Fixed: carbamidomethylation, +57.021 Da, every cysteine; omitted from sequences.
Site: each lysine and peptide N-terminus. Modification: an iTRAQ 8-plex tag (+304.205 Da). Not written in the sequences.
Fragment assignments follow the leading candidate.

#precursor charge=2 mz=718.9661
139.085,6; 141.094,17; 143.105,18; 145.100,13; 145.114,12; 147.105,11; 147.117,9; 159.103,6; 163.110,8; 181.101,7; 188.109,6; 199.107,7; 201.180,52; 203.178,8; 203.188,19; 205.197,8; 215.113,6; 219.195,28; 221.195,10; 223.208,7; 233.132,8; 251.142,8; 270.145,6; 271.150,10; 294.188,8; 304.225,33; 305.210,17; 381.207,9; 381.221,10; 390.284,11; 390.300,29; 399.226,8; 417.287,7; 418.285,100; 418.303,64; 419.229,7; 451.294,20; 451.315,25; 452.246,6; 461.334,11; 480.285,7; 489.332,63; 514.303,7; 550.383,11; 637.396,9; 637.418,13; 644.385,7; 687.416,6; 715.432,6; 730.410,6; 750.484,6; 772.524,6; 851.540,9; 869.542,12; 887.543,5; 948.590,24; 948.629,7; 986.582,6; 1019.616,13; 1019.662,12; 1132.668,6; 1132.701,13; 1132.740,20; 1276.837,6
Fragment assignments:
270.145  int APT
305.210  tag ion
390.300  a1
418.303  b1
451.315  y1
461.334  a2
489.332  b2
550.383  y2
637.418  y3
687.416  b4
750.484  y4
851.540  y5
869.542  b6-H2O
887.543  b6
948.590  y6
1019.616  y7
Possible peptides:
* LAPTLSVK (very high)
Calculated mass: 1435.9224 Da
Precursor mass error: -3.3 ppm
Backbone bonds with an ion: 7 of 7
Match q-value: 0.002
From protein: Transaldolase (Taldo1, Q9EQS0)
Protein positions: 270-277
Protein's organism: Rattus norvegicus
Order not shown by the fragments: none

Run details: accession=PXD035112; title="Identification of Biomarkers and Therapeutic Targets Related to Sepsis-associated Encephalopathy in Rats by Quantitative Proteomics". Organism of origin: Rattus norvegicus. Recorded for this sample: strain: Sprague-Dawley; material: whole brain tissue; time: 24 h after surgery; mixed groups: cecal ligation and puncture sepsis and sham surgery. Cleavage enzyme: trypsin. Measured on TripleTOF 5600.